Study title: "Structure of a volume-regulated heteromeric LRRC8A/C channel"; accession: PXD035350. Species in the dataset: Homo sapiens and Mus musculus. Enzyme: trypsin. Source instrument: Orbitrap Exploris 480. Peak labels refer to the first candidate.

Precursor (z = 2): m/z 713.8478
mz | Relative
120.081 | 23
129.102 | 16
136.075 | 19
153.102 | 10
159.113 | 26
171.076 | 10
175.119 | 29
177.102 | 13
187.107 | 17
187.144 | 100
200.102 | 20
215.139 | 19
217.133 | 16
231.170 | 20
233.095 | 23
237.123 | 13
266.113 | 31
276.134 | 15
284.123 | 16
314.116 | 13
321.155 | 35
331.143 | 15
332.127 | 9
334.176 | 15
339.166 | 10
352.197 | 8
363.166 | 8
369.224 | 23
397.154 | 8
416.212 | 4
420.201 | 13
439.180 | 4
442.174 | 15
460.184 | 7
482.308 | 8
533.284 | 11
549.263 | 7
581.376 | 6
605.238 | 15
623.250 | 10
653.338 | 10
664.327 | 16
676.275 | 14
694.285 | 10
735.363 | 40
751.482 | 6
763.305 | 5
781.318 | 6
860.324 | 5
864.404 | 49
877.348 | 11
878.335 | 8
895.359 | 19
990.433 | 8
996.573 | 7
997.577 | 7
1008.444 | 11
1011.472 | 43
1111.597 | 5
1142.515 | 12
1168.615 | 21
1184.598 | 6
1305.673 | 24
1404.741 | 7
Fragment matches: 231.170 (y2 +VL), 332.127 (b3 +EMA), 460.184 (b4 +Q), 623.250 (b5 +Y), 694.285 (b6 +A), 781.318 (b7 +S), 895.359 (b8 +N), 1008.444 (b9 +I), 314.116 (b3-H2O), 442.174 (b4-H2O), 605.238 (b5-H2O), 676.275 (b6-H2O), 763.305 (b7-H2O), 877.348 (b8-H2O), 878.335 (b8-NH3), 990.433 (b9-H2O), 233.095 (a2), 331.143 (internal-MAQ), 363.166 (internal-AQY), 416.212 (internal-SNIT), 136.075 (immonium Y)
Match: EMAQYASNITSVL, confident, 99%
Mods: none | Molecular formula: C61H99N15O22S | Calculated mass: 1425.6810 Da | Share of listed intensity explained: 24% | Bonds covered: 8 of 12 | Cleavage: one end was not made by the enzyme